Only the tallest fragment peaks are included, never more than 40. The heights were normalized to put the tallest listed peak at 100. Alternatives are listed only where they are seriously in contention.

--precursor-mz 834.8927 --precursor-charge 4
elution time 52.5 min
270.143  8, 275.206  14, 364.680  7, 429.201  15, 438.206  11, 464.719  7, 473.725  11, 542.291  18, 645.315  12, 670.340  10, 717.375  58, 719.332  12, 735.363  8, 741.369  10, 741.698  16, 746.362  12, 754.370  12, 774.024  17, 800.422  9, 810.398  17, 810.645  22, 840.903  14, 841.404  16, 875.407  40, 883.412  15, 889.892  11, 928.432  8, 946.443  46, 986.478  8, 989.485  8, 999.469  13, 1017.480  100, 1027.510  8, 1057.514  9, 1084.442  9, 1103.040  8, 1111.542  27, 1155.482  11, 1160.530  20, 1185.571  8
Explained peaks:
1017.480	y8
810.645	precursor-H3PO4⁴⁺ isotope
810.398	precursor-H3PO4⁴⁺
429.201	b8²⁺
999.469	b10
928.432	b9
464.719	b9²⁺
Putative peptide: HLLPTS(ph)GAAATAAAAAAAAAAVTAAS(ph)TSYYGRDR, very low, 10% / HLLPTS(ph)GAAATAAAAAAAAAAVTAASTS(ph)YYGRDR, very low, 10% / HLLPT(ph)SGAAATAAAAAAAAAAVTAAS(ph)TSYYGRDR, very low, 10% / HLLPTS(ph)GAAATAAAAAAAAAAVT(ph)AASTSYYGRDR, very low, 5% / something unlisted, moderate, 65%

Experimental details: The study covers Macaca mulatta and Rattus norvegicus. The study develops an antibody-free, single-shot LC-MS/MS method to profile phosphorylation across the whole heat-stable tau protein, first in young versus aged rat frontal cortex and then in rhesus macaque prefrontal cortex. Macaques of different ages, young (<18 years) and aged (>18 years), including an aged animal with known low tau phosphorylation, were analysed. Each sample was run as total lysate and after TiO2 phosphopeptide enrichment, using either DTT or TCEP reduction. Sample details: material: dorsolateral prefrontal cortex; time: 28.6 years of age; age group: aged; extract: heat-stable fraction, TiO2 phosphopeptide enrichment. The protease used was trypsin. The mass spectrometer was Q Exactive.